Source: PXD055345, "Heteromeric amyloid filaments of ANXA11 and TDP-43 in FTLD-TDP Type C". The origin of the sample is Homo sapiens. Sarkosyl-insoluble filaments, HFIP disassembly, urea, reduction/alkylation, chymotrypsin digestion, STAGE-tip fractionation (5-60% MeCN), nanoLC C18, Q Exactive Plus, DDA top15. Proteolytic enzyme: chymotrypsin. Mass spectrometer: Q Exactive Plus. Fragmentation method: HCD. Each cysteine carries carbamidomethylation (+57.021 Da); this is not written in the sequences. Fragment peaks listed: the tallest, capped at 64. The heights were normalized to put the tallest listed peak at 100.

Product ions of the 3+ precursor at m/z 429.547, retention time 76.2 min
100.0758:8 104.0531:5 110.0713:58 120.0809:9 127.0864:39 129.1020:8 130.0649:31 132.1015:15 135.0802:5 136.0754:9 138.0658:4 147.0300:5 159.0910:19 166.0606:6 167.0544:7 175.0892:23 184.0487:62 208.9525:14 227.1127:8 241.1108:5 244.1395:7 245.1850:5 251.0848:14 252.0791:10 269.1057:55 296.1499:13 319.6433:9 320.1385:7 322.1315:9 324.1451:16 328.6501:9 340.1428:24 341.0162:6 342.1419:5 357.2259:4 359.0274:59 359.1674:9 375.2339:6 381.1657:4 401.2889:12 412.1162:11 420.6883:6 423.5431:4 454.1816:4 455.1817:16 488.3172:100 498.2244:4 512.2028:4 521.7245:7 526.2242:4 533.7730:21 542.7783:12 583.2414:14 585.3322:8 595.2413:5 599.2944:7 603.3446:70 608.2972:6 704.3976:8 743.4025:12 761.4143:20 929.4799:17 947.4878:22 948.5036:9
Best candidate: AMHWGTDSRLL (0.99)
Modified residues: none | Monoisotopic mass: 1285.6237 Da | Explained intensity: 63% | Backbone bonds with an ion: 10 of 10 | Observed mass: 1285.619 Da
Peak labels:
- 488.3172: y4
- 603.3446: y5
- 110.0713: immonium H
- 269.1057: internal MH
- 340.1428: b3
- 175.0892: a2
- 947.4878: y8
- 533.7730: y9-H2O²⁺
- 761.4143: y7
- 159.0910: immonium W
- 929.4799: y8-H2O
- 324.1451: internal HW
- 455.1817: internal MHW
- 132.1015: y1
- 583.2414: b5
- 296.1499: internal HW-CO
- 542.7783: y9²⁺
- 401.2889: y3
- 743.4025: y7-H2O
- 322.1315: b3-H2O
- 359.1674: internal DSR
- 704.3976: y6
- 585.3322: y5-H2O
- 521.7245: b9²⁺
- 244.1395: internal SR
- 599.2944: y10-H2O²⁺
- 608.2972: y10²⁺
- 241.1108: internal MH-CO
- 245.1850: y2
- 104.0531: immonium M
- 357.2259: internal SRL
- 381.1657: internal HWG
- 498.2244: a4
- 423.5431: prec-H2O³⁺
- 512.2028: internal MHWG
- 526.2242: b4